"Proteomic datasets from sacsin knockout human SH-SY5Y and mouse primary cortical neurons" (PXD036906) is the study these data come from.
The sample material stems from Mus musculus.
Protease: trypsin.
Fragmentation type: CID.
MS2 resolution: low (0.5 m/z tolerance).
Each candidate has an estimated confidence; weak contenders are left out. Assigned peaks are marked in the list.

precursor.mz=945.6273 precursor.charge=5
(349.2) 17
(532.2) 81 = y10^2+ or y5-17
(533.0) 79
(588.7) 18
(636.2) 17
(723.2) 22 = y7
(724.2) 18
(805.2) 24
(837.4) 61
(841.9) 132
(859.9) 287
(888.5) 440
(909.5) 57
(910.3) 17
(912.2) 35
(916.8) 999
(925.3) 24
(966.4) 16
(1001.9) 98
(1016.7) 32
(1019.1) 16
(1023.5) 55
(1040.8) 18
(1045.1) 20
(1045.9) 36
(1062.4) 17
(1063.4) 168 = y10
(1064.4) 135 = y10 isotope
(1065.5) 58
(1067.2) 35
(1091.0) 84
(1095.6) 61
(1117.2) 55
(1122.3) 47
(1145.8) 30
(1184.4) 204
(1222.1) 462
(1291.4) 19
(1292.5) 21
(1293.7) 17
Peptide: (+229.16)-DSLAHQDTC(+57.02)ENDREEREFDPSGVESTQADLPNESSSLSSR
Chance of being right: 60%